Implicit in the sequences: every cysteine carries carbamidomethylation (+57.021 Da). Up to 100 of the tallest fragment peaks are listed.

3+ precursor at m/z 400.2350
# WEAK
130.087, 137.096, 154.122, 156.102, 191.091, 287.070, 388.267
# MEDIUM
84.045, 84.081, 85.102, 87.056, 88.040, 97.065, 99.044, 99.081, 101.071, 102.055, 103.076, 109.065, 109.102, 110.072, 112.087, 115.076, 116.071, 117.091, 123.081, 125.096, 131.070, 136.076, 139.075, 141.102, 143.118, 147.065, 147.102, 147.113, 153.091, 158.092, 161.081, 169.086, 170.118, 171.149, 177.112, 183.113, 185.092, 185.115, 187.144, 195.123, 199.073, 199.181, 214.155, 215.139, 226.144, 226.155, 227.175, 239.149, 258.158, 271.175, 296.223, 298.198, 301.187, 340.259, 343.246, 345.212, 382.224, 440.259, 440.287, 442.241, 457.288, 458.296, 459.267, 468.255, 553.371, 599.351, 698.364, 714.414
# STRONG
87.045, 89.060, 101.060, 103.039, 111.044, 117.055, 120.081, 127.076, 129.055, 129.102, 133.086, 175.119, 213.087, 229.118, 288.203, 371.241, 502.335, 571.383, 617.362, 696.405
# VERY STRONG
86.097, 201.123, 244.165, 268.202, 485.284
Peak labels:
ion	m/z
y1+ +R	175.119
y2+ +I	288.203
y4+ +TL	502.335
y5+ +D	617.362
y6+ +P	714.414
b2+ +RT	258.158
b3+ +I	371.241
b4+ +N	485.284
y1-NH3+	158.092
y2-NH3+	271.175
y5-H2O+	599.351
y6-H2O+	696.405
b4-NH3+	468.255
a3+	343.246
a4+	457.288
Imm-L/I	86.097
Imm-N	87.056
Imm-D	88.040
Imm-R-NH3	112.087
Best match: RTINPDTLIR
Confidence in the match: 99%
Elemental formula: C51H91N17O16
Bond coverage: 7 of 9
Observed mass: 1197.683 Da
Order not fixed by the main ion series: R1-T2, T7-L8

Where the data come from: Enzyme: trypsin. Spectra were acquired on Q Exactive. Where isotope peaks gave a fragment's charge, it was converted to its singly charged m/z.